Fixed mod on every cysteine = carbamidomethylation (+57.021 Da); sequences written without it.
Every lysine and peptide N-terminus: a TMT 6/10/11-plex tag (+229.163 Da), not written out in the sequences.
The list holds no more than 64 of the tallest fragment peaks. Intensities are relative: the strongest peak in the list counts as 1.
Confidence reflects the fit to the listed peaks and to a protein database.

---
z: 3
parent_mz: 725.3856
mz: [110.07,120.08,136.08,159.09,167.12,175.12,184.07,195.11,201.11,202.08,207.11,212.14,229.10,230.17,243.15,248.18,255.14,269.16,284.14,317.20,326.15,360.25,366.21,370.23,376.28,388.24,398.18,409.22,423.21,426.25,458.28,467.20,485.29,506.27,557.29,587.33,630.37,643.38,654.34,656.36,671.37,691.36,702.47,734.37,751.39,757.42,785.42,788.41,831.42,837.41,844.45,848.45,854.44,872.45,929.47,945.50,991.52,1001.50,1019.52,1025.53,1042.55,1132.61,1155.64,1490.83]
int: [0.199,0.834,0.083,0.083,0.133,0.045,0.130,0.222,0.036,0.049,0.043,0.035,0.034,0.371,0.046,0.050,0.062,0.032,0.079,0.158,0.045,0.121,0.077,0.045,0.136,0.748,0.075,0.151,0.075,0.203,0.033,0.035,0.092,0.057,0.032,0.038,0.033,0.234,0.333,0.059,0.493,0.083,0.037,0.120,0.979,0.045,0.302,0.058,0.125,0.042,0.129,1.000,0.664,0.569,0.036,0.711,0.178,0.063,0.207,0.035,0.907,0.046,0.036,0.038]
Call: SAPWNSFLPPPPPMPGPR, probability 0.99
PTMs: only the fixed ones; Chemical formula: C100[13C]4H153N24[15N]O24S; Theoretical neutral mass: 2173.1346 Da; Precursor error: +0.2 ppm; Intensity explained: 90%; Bonds covered: 15 of 17; Organism: Homo sapiens; Measured neutral mass: 2173.135 Da
Peak identities: 120.08: immonium F | 159.09: immonium W | 167.12: int. PP-CO | 175.12: y1 | 184.07: int. NS-H2O | 195.11: int. PP | 201.11: int. PM-CO | 202.08: int. NS | 229.10: int. PM | 230.17: tag ion | 255.14: y2-NH3 | 284.14: int. PW | 317.20: b1 | 326.15: int. PPM | 360.25: a2 | 370.23: b2-H2O | 388.24: b2 | 398.18: int. PWN | 409.22: y4-NH3 | 423.21: int. PPPM | 426.25: y4 | 485.29: b3 | 557.29: y5 | 643.38: a4 | 654.34: y6 | 671.37: b4 | 734.37: y7-NH3 | 751.39: y7 | 757.42: a5 | 785.42: b5 | 831.42: y8-NH3 | 844.45: a6 | 848.45: y8 | 854.44: b6-H2O | 872.45: b6 | 929.47: y17²⁺ | 945.50: y9 | 991.52: a7 | 1001.50: b7-H2O | 1019.52: b7 | 1025.53: y10-NH3 | 1042.55: y10 | 1132.61: b8 | 1155.64: y11

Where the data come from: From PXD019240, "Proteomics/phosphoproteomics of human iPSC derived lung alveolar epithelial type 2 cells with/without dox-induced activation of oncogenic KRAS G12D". The sample comes from Homo sapiens. The sample: strain: iPSC line with NKX2-1 GFP and SFTPC tdTomato reporters; material: iPSC-derived alveolar epithelial type 2 cells; genotype: doxycycline-inducible KRAS G12D in AAVS1; extract: whole proteome; tmt mix: doxycycline vs vehicle. Protease used: trypsin. Data were collected on Q Exactive HF-X. The software merged each recognised isotope cluster into one peak at charge 1.